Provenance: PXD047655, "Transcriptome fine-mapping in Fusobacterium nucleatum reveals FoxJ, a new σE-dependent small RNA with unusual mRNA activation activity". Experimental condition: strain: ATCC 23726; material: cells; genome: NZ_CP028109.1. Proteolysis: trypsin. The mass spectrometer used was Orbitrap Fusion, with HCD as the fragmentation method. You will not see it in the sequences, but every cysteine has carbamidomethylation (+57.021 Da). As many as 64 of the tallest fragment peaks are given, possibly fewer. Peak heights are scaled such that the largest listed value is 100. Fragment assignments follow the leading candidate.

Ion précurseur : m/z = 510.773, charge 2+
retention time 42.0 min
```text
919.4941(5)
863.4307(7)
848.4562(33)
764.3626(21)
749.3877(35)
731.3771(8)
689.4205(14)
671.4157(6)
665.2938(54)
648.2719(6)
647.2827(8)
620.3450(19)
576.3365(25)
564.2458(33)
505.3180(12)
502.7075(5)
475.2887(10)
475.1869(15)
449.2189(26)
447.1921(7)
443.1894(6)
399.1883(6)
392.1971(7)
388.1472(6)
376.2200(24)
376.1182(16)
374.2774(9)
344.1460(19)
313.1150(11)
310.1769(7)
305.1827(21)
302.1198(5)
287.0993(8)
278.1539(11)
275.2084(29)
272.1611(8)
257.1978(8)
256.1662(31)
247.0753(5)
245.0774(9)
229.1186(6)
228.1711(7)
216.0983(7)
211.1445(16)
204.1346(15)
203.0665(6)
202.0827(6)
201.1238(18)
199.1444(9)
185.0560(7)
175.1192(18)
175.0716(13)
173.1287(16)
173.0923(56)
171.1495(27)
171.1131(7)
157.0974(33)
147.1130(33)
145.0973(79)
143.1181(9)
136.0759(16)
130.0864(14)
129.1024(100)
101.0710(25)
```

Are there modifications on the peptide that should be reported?
No, nothing to report.

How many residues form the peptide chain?
It has 9 residues.

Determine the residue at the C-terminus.
Lysine, symbol K.

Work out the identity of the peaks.
147.1130 = y1 | 275.2084 = y2 | 374.2774 = y3 | 505.3180 = y4 | 620.3450 = y5 | 749.3877 = y6 | 848.4562 = y7 | 919.4941 = y8 | 173.0923 = b2 | 272.1611 = b3 | 129.1024 = y1-H2O | 130.0864 = y1-NH3 | 257.1978 = y2-H2O | 731.3771 = y6-H2O | 145.0973 = a2 | 344.1460 = int VED | 376.1182 = int EDM | 475.1869 = int VEDM

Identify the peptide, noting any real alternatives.
TAVEDMVKK
Probability correct: 0.99
Could also be: n/a

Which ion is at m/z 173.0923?
You are looking at b2 at m/z 173.0923, which corresponds to the first 2 residues (TA), charge 1+.